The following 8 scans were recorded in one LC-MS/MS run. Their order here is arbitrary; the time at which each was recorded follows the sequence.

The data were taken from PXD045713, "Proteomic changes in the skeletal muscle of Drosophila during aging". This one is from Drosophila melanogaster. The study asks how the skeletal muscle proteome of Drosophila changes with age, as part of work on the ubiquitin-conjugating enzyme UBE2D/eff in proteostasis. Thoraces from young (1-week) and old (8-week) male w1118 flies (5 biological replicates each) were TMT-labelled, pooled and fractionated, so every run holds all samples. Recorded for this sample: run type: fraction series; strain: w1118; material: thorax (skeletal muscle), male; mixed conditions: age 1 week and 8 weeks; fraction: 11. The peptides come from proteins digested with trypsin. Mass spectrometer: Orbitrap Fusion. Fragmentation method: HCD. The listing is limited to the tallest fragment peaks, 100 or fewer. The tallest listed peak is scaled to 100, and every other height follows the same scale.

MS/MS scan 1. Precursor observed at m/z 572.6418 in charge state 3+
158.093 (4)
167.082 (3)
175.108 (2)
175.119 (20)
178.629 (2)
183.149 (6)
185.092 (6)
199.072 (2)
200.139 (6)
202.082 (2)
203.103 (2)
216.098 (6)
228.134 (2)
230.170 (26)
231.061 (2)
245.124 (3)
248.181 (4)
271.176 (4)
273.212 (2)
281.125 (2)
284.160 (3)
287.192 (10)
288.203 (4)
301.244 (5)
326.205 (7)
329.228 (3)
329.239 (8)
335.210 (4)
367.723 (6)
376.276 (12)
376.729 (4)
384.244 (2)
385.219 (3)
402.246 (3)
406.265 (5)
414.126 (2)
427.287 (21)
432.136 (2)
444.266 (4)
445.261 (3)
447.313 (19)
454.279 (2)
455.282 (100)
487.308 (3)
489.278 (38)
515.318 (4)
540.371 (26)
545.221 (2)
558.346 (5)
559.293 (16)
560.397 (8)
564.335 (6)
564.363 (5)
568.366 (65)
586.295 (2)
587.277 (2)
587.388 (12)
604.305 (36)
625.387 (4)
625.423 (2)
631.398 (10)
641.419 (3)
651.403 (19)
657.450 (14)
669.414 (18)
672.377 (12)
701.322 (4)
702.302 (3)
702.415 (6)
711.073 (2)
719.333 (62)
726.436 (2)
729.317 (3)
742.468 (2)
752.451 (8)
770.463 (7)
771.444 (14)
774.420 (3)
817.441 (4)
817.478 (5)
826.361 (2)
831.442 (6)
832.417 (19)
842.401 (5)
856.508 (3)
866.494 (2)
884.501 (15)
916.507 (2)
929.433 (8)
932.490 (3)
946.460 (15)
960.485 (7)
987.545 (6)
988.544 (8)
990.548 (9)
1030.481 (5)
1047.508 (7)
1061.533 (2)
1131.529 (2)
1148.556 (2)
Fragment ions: {"y1-NH3": 158.09, "int TT-CO": 175.11, "y1": 175.12, "int TT-H2O": 185.09, "int NI-CO": 200.14, "int SN": 202.08, "int TT": 203.10, "int TN": 216.10, "int NI": 228.13, "whole tag": 230.17, "int DD": 231.06, "y2-NH3": 271.18, "b1": 287.19, "y2": 288.20, "b2": 384.24, "y3-NH3": 385.22, "y3": 402.25, "a3": 427.29, "int DDSN": 432.14, "b3": 455.28, "y4": 489.28, "a4": 540.37, "b4": 568.37, "y5-H2O": 586.30, "y5-NH3": 587.28, "y5": 604.31, "a5": 641.42, "b5-H2O": 651.40, "b5": 669.41, "y6-H2O": 701.32, "y6-NH3": 702.30, "y6": 719.33, "a6": 742.47, "b6-H2O": 752.45, "b6": 770.46, "y7": 832.42, "a7": 856.51, "b7-H2O": 866.49, "b7": 884.50, "y8-NH3": 929.43, "y8": 946.46, "y9-NH3": 1030.48, "y9": 1047.51, "y10-NH3": 1131.53, "y10": 1148.56}
Peptide matches: {"(+229.16)-GPAITTNIDDSNLR": "99%"}
Likely co-fragmented peptide: (+229.16)-VDDIVISR (2+, m/z 573.34): b2 444.27, b3 559.29, y5 587.39, b4 672.38, y6 702.42, b5 771.44, y7 817.44
Elution time: 49.9 minutes

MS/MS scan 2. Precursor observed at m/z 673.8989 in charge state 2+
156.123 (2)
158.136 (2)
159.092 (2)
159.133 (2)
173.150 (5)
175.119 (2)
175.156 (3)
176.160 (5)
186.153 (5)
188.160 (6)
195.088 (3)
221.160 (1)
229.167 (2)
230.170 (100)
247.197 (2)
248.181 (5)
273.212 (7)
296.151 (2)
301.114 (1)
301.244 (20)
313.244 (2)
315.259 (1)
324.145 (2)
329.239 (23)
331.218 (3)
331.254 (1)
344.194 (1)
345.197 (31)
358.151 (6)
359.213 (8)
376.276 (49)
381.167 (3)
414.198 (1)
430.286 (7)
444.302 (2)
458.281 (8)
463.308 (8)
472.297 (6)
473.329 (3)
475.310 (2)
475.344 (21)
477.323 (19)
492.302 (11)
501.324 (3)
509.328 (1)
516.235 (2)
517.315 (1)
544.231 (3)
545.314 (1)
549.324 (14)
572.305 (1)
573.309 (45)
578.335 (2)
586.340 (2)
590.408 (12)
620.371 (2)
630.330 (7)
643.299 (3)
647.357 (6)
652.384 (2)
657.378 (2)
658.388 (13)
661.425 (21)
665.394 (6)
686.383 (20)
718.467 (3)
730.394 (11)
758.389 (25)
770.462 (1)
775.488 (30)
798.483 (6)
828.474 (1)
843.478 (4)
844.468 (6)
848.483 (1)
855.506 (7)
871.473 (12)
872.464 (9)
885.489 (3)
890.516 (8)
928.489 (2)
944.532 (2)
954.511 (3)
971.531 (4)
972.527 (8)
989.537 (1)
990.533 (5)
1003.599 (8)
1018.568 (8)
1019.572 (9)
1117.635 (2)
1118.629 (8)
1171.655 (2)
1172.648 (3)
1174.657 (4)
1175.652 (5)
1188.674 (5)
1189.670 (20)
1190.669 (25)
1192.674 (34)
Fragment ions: {"Imm-W": 159.09, "whole tag": 230.17, "a1": 301.24, "b1": 329.24, "int YGH": 358.15, "y1": 376.28, "int GHW": 381.17, "y2": 475.34, "b2": 492.30, "int YGHW": 544.23, "b3": 549.32, "a4": 658.39, "y3": 661.43, "parent-NH3++": 665.39, "b4": 686.38, "y4": 798.48, "a5": 844.47, "y5": 855.51, "b5": 872.46, "b6": 971.53, "y6": 1018.57, "y6 M+1": 1019.57}
Peptide matches: {"(+229.16)-VYGHWVK(+229.16)": "90%"}
Elution time: 42.7 minutes

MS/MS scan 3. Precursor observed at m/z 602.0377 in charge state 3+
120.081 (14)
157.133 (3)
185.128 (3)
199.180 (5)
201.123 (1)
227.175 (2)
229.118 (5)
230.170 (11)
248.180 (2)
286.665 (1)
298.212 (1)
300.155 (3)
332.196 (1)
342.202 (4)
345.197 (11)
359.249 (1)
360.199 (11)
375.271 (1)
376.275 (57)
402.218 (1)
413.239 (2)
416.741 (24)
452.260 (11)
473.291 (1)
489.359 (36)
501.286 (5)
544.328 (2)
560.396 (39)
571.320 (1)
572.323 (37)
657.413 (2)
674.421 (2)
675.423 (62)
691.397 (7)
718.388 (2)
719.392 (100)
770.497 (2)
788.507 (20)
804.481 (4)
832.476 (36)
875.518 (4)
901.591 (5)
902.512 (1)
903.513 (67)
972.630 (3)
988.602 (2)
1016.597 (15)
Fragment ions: {"Imm-F": 120.08, "int LA-CO": 157.13, "int LA": 185.13, "int LI-CO": 199.18, "int ID-CO": 201.12, "int LI": 227.18, "int ID": 229.12, "whole tag": 230.17, "int LAL": 298.21, "int IDA": 300.16, "int AFL": 332.20, "int LID": 342.20, "b1": 345.20, "y1-NH3": 359.25, "y1": 376.28, "b2": 402.22, "int ALID": 413.24, "a3": 473.29, "y2": 489.36, "b3": 501.29, "a4": 544.33, "y3": 560.40, "b4": 572.32, "y4-H2O": 657.41, "y4": 675.42, "a5": 691.40, "b5": 719.39, "y5-H2O": 770.50, "y5": 788.51, "a6": 804.48, "b6": 832.48, "a7": 875.52, "y6": 901.59, "b7": 903.51, "y7": 972.63, "a8": 988.60, "b8": 1016.60}
Peptide matches: {"(+229.16)-DGVAFLALIDAIK(+229.16)": "99%"}
Elution time: 145.2 minutes

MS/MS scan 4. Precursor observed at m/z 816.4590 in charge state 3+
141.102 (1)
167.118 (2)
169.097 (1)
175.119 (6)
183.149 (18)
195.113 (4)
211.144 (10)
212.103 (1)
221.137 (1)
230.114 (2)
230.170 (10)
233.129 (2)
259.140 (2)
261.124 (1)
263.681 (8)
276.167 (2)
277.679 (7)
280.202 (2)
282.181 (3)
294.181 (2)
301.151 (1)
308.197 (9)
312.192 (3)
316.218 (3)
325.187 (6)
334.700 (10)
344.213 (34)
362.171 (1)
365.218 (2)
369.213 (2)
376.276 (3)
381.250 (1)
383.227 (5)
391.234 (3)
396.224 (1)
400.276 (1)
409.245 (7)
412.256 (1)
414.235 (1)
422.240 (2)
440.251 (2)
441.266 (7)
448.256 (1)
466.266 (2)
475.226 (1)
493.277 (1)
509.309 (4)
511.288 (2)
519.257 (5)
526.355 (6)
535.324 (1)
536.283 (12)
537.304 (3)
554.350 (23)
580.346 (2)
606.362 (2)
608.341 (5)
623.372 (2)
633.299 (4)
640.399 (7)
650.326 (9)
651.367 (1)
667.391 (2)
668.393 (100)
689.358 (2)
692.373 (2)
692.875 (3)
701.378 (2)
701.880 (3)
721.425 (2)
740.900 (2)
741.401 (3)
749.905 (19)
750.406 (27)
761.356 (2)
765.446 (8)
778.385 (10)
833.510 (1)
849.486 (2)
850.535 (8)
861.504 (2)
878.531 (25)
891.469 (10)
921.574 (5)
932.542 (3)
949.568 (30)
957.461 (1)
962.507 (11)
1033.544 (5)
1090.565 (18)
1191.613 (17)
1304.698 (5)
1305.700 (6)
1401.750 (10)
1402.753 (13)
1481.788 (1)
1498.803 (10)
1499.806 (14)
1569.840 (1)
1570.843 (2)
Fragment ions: {"int AP-CO": 141.10, "int PP-CO": 167.12, "int AP": 169.10, "y1": 175.12, "int PL-CO": 183.15, "int PP": 195.11, "int PL": 211.14, "int NP": 212.10, "int TGA": 230.11, "whole tag": 230.17, "int PY-CO": 233.13, "y2-NH3": 259.14, "int PY": 261.12, "y2": 276.17, "int PLA": 282.18, "int PLT-H2O": 294.18, "int TGAA": 301.15, "int PPL": 308.20, "int PLT": 312.19, "a1": 316.22, "int PLN": 325.19, "b1": 344.21, "int PYT": 362.17, "int PLTG": 369.21, "int NPLA": 396.22, "int PPLT": 409.25, "int PLNP": 422.24, "int PLTGA": 440.25, "b2": 441.27, "int PPLTG": 466.27, "int PLTGAA": 511.29, "y4-NH3": 519.26, "a3": 526.36, "int PLNPL": 535.32, "y4": 536.28, "int PPLTGA": 537.30, "b3": 554.35, "int PLNPLA": 606.36, "y5-NH3": 633.30, "a4": 640.40, "y5": 650.33, "b4-NH3": 651.37, "b4": 668.39, "y13-H2O++": 692.37, "y13-H2O++ M+1": 692.88, "y13++": 701.38, "y13++ M+1": 701.88, "y14-H2O++": 740.90, "y14-H2O++ M+1": 741.40, "y14++": 749.91, "y14++ M+1": 750.41, "y6-NH3": 761.36, "b5": 765.45, "y6": 778.39, "a6": 850.54, "b6-NH3": 861.50, "b6": 878.53, "y7": 891.47, "a7": 921.57, "b7-NH3": 932.54, "b7": 949.57, "y8": 962.51, "y9": 1033.54, "y10": 1090.57, "y11": 1191.61, "y12": 1304.70, "y12 M+1": 1305.70, "y13": 1401.75, "y13 M+1": 1402.75, "y14-NH3": 1481.79, "y14": 1498.80, "y14 M+1": 1499.81, "y15": 1569.84, "y15 M+1": 1570.84}
Peptide matches: {"(+229.16)-NPLNPLAPPLTGAALQNPYTR": "99%"}
Elution time: 108.2 minutes

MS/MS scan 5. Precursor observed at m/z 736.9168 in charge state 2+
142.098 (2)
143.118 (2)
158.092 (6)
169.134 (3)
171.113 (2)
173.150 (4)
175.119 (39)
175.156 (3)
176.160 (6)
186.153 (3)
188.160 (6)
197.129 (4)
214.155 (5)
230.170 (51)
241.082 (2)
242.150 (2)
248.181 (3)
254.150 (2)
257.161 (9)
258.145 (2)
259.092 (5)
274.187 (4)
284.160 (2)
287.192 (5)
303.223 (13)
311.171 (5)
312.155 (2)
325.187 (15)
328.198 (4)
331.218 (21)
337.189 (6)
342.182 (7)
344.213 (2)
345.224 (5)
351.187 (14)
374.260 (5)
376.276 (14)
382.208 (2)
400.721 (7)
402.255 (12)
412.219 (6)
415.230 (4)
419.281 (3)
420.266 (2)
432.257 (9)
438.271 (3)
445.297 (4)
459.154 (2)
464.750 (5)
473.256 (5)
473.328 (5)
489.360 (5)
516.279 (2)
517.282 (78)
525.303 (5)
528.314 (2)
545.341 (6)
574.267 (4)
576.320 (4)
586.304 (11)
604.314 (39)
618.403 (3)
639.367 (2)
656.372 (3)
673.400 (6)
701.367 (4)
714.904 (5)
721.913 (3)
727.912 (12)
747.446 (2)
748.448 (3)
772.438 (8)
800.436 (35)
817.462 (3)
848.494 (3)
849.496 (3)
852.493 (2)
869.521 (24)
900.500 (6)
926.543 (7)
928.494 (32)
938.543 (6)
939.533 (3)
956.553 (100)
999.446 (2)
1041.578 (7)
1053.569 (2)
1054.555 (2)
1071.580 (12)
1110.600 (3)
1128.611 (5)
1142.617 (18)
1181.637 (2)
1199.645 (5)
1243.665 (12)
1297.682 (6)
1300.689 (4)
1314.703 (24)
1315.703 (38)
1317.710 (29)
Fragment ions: {"int AV-CO": 143.12, "y1-NH3": 158.09, "int PV-CO": 169.13, "int AV": 171.11, "y1": 175.12, "int PV": 197.13, "int QI-CO": 214.16, "whole tag": 230.17, "int QI": 242.15, "y2-NH3": 257.16, "int SAV": 258.15, "y2": 274.19, "int SPV": 284.16, "a1": 303.22, "int PVQ": 325.19, "y3-NH3": 328.20, "b1": 331.22, "y3": 345.22, "a2": 374.26, "b2": 402.26, "int SPVQ": 412.22, "y4-NH3": 415.23, "y4": 432.26, "int PVQI": 438.27, "b3": 517.28, "int PVQIS": 525.30, "y5-NH3": 528.31, "y5": 545.34, "a4": 576.32, "b4-H2O": 586.30, "b4": 604.31, "y6-NH3": 656.37, "y6": 673.40, "b5": 701.37, "parent-H2O++": 727.91, "a6": 772.44, "b6": 800.44, "y8-NH3": 852.49, "y8": 869.52, "a7": 900.50, "b7": 928.49, "y9-H2O": 938.54, "y9-NH3": 939.53, "y9": 956.55, "b8": 1041.58, "y10-H2O": 1053.57, "y10-NH3": 1054.56, "y10": 1071.58, "b9-H2O": 1110.60, "b9": 1128.61, "y11": 1142.62, "b10-H2O": 1181.64, "b10": 1199.65}
Peptide matches: {"(+229.16)-TADSPVQISAVR": "99%"}
Elution time: 42.7 minutes

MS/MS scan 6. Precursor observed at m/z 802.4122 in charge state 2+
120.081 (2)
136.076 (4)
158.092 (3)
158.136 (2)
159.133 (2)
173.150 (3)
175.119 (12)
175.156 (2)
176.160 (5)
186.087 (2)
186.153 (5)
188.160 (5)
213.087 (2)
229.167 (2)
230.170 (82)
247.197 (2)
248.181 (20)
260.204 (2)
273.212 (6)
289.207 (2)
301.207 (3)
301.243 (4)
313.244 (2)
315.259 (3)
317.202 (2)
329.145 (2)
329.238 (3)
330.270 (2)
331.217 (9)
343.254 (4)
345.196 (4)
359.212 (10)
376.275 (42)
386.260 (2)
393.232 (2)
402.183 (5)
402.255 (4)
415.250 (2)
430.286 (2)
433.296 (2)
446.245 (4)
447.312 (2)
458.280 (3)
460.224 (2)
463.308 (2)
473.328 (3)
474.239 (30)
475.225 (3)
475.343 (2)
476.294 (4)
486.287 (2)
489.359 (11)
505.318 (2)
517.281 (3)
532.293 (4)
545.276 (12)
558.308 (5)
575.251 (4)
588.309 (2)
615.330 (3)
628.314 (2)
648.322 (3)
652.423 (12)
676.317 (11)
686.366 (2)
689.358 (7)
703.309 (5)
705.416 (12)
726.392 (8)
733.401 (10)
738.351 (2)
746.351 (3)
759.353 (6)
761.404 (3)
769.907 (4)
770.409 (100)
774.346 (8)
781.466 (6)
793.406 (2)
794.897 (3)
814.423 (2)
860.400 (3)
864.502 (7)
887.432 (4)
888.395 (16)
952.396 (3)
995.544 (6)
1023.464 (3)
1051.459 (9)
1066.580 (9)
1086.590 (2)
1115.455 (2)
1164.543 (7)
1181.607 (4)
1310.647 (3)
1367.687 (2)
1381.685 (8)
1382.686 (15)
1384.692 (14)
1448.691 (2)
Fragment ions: {"Imm-Y": 136.08, "whole tag": 230.17, "a1": 331.22, "b1": 359.21, "y1": 376.28, "a2": 446.25, "b2": 474.24, "y2": 489.36, "a3": 517.28, "b3": 545.28, "a4": 648.32, "y3": 652.42, "b4": 676.32, "b5-CH4SO": 759.35, "parent-CH4SO++": 770.41, "y4": 781.47, "parent-H2O++": 793.41, "y5-CH4SO": 864.50, "b6-CH4SO": 888.40, "b6": 952.40, "y6-CH4SO": 995.54, "b7-CH4SO": 1051.46, "y7-CH4SO": 1066.58, "b7": 1115.46, "b8-CH4SO": 1164.54, "y8-CH4SO": 1181.61}
Peptide matches: {"(+229.16)-EDAMM(+15.99)EYLK(+229.16)": "95%"}
Elution time: 64.5 minutes

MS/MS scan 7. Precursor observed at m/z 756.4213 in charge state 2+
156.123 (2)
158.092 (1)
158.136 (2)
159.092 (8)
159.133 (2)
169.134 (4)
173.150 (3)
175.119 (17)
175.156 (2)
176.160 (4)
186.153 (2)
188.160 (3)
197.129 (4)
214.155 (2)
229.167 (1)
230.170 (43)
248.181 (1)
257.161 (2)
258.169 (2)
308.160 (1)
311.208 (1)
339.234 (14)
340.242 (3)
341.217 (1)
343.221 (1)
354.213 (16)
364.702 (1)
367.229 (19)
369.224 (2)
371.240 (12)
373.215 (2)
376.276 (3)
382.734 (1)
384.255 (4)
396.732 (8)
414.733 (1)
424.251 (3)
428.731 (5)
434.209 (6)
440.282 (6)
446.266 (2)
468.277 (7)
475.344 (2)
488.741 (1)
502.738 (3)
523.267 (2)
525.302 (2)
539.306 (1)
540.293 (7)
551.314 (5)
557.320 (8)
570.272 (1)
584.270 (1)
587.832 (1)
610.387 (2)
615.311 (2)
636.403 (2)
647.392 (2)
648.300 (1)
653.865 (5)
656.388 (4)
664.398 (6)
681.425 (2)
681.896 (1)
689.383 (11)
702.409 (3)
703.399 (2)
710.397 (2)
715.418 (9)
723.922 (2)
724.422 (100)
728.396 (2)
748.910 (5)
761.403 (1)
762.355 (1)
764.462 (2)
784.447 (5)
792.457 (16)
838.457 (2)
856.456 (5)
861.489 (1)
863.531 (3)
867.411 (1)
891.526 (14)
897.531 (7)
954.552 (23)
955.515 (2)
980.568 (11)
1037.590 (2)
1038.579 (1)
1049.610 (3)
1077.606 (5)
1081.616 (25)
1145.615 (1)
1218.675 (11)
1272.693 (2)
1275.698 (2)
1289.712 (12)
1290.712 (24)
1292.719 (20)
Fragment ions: {"y1-NH3": 158.09, "Imm-W": 159.09, "y1": 175.12, "whole tag": 230.17, "y2-NH3": 257.16, "a1": 339.23, "int LQV": 341.22, "y3-NH3": 354.21, "b1": 367.23, "y3": 371.24, "b5++": 428.73, "a2": 440.28, "b2": 468.28, "y4-H2O": 539.31, "y4-NH3": 540.29, "b3-CH4SO": 551.31, "y4": 557.32, "b3": 615.31, "y5": 656.39, "b4-CH4SO": 664.40, "parent-CH4SO++": 724.42, "b4": 728.40, "y6": 784.45, "b5-CH4SO": 792.46, "b5": 856.46, "b6-CH4SO": 891.53, "y7": 897.53, "b6": 955.52, "y8-CH4SO": 980.57, "b7-CH4SO": 1077.61, "y9-CH4SO": 1081.62, "y9": 1145.62}
Peptide matches: {"(+229.16)-HTM(+15.99)LQVWPVR": "99%"}
Elution time: 49.4 minutes

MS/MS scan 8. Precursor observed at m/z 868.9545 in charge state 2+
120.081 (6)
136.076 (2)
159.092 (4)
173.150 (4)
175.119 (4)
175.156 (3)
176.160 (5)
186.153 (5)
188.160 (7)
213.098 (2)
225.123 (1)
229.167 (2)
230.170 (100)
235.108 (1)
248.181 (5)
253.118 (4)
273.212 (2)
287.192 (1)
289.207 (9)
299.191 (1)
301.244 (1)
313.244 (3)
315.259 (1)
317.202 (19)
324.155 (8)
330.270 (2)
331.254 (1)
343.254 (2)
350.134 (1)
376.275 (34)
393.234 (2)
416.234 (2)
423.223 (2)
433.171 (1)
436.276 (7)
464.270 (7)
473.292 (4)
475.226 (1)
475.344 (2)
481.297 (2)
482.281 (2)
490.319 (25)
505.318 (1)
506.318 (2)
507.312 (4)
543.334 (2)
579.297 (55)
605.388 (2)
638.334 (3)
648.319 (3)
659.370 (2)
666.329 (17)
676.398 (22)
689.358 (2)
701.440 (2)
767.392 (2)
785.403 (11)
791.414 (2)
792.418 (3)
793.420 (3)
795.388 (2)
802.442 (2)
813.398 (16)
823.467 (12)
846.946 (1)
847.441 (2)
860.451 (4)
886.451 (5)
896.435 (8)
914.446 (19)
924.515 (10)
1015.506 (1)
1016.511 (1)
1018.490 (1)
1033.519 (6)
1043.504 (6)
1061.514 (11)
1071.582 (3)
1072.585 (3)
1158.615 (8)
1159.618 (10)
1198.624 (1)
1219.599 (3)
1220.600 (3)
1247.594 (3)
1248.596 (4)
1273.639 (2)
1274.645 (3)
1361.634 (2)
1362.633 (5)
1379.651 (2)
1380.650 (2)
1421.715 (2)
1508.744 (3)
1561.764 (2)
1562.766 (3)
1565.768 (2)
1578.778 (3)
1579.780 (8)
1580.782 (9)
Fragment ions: {"Imm-F": 120.08, "Imm-W": 159.09, "whole tag": 230.17, "int SF": 235.11, "a1": 289.21, "b1": 317.20, "int FDS": 350.13, "y1": 376.28, "a2": 436.28, "b2": 464.27, "y2-NH3": 473.29, "y2": 490.32, "b3": 579.30, "a4": 638.33, "b4-H2O": 648.32, "y3-NH3": 659.37, "b4": 666.33, "y3": 676.40, "a5": 785.40, "b5-H2O": 795.39, "b5": 813.40, "y4": 823.47, "a6": 886.45, "b6-H2O": 896.44, "b6": 914.45, "y5": 924.52, "a7": 1033.52, "b7-H2O": 1043.50, "b7": 1061.51, "y6": 1071.58, "y6 M+1": 1072.59, "y7": 1158.62, "y7 M+1": 1159.62, "a8": 1219.60, "a8 M+1": 1220.60, "b8": 1247.59, "b8 M+1": 1248.60, "y8": 1273.64, "y8 M+1": 1274.65, "b9": 1361.63}
Peptide matches: {"(+229.16)-SFDSFTFWNK(+229.16)": "99%"}
Elution time: 107.2 minutes